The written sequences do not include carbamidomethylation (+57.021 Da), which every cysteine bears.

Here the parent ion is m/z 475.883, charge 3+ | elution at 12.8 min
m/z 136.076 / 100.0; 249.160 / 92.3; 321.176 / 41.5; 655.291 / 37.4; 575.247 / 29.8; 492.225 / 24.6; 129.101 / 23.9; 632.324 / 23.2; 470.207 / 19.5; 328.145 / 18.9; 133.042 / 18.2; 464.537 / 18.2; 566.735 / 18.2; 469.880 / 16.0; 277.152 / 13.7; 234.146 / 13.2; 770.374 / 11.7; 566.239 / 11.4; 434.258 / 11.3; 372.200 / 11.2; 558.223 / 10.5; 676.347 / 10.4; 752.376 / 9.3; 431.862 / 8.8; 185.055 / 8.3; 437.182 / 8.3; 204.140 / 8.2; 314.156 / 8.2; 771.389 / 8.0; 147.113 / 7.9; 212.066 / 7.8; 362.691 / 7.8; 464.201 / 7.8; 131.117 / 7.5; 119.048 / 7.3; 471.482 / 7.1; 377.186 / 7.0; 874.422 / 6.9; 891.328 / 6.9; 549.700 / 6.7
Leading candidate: YICDNQD[Dehydrated]TISSK
Assignment confidence: low, 50%
Not ruled out: YICDNQDT[Dehydrated]ISSK (low, 40%)
Same sequence; the site is what is uncertain.
Protein: Albumin (ALB, P02769)
Measured neutral mass: 1424.627 Da
Identified fragments (best match): 129.101 -> y1-H2O, 133.042 -> immonium C(cam), 136.076 -> immonium Y, 147.113 -> y1, 234.146 -> y2, 249.160 -> a2, 277.152 -> b2, 321.176 -> y3, 434.258 -> y4, 437.182 -> b3, 469.880 -> parent-H2O 3+, 470.207 -> parent-NH3 3+, 566.239 -> y10-H2O 2+, 566.735 -> y10-NH3 2+, 575.247 -> y10 2+, 632.324 -> y6, 874.422 -> y8, 891.328 -> b7

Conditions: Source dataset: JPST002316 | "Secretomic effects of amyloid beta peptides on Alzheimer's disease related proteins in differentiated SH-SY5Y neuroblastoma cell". Sample source (organism): Homo sapiens. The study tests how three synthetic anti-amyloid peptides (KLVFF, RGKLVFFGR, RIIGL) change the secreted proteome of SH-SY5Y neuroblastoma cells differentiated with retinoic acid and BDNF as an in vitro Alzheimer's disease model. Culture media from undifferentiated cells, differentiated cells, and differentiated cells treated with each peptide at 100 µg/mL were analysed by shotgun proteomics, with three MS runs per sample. Conditions of this sample: strain: SH-SY5Y; material: culture medium (secretome); differentiation: retinoic acid and BDNF; dose: 100 µg/mL; medium: DMEM with 10% FBS; method: nanoLC ZenoTOF 7600 DDA. Proteins were cut into peptides with trypsin. Spectra were acquired by HCD fragmentation.